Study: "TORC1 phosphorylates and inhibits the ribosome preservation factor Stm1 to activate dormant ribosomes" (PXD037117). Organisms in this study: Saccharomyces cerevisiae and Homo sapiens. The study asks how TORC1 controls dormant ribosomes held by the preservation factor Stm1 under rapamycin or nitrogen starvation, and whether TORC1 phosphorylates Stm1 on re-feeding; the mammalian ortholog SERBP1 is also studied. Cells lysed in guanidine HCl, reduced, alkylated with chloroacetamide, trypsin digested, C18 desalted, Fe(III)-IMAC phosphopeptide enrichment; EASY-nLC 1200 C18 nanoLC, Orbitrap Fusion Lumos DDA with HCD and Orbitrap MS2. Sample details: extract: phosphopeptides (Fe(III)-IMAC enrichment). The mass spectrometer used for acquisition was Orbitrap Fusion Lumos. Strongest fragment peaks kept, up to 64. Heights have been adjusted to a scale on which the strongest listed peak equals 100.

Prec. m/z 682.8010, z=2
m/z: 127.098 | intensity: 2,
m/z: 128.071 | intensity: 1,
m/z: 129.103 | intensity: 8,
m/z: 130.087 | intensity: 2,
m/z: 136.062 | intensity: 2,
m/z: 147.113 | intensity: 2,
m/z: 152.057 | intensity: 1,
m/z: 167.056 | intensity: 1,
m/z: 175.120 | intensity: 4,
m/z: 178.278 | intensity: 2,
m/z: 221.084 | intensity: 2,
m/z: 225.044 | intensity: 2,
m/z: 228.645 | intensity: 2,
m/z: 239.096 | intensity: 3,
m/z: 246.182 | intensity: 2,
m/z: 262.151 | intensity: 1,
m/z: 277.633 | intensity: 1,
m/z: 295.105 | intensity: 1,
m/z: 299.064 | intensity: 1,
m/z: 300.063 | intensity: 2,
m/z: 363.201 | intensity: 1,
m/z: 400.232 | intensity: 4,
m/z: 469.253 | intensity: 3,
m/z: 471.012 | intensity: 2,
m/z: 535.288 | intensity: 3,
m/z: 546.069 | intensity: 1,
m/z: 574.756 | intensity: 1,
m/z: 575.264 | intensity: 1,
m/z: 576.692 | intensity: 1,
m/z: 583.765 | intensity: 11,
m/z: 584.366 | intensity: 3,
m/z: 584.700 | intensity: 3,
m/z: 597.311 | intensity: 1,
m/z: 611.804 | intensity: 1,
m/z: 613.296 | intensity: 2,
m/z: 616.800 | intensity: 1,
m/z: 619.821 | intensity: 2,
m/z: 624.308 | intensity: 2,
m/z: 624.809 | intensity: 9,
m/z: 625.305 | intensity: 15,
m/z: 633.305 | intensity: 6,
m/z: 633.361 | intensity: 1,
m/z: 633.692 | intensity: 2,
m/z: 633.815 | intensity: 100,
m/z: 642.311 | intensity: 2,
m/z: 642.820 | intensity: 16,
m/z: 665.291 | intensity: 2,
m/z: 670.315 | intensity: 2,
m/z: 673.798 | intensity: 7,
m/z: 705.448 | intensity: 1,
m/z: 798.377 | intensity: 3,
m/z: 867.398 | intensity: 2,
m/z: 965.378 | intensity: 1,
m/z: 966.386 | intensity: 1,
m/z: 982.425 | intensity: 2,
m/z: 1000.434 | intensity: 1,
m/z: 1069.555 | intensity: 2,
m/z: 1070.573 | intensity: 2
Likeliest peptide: KRDS(ph)QGTYSSR [99%]
Modifications: phosphorylation on S4 | Formula: C51H86N19O23P | Calculated monoisotopic mass: 1363.5882 Da
Explained peaks: 175.120 is y1, 262.151 is y2, 400.232 is b3, 469.253 is b4-H3PO4, 597.311 is b5-H3PO4, 613.296 is y5, 633.815 is parent-H3PO4^2, 670.315 is y6, 673.798 is parent-H2O^2, 798.377 is y7, 867.398 is y8-H3PO4, 965.378 is y8, 966.386 is y8 M+1, 982.425 is y9-H3PO4